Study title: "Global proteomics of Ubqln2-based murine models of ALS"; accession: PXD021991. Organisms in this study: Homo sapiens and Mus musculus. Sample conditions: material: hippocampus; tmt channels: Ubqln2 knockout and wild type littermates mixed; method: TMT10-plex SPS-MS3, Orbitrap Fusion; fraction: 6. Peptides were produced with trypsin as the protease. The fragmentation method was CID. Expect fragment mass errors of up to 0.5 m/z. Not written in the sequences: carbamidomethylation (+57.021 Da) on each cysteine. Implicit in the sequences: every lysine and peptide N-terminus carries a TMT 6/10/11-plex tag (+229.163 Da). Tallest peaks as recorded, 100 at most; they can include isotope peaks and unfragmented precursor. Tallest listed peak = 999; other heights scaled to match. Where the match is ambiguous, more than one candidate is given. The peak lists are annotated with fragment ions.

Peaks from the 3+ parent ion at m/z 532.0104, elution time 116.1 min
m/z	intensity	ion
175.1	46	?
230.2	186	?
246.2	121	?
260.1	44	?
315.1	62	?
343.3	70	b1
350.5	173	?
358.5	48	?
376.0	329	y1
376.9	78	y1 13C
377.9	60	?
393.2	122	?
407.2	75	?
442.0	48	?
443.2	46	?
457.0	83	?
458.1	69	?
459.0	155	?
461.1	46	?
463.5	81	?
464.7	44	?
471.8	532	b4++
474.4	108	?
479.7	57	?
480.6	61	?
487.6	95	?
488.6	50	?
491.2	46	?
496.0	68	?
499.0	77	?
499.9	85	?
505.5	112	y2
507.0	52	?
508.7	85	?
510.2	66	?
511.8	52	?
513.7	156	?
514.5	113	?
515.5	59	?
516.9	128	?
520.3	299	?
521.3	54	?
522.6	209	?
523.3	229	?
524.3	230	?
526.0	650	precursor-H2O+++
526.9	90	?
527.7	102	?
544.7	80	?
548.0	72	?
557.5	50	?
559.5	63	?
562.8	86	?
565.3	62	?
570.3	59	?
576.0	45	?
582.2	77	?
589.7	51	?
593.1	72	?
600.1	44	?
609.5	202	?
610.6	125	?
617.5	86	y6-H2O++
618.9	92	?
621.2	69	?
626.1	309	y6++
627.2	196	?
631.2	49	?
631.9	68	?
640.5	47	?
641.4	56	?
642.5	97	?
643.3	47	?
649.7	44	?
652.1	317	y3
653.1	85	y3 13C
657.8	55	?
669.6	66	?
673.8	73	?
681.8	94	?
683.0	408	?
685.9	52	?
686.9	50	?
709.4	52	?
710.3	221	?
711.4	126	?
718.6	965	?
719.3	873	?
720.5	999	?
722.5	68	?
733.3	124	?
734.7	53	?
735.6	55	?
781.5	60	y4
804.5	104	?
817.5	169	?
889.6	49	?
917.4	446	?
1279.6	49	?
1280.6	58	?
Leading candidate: IKLEFEK - 0.98
Monoisotopic mass: 1593.0110 Da | Precursor error: -1.0 ppm | Share of listed intensity explained: 19% | Backbone bonds with an ion: 5 of 6 | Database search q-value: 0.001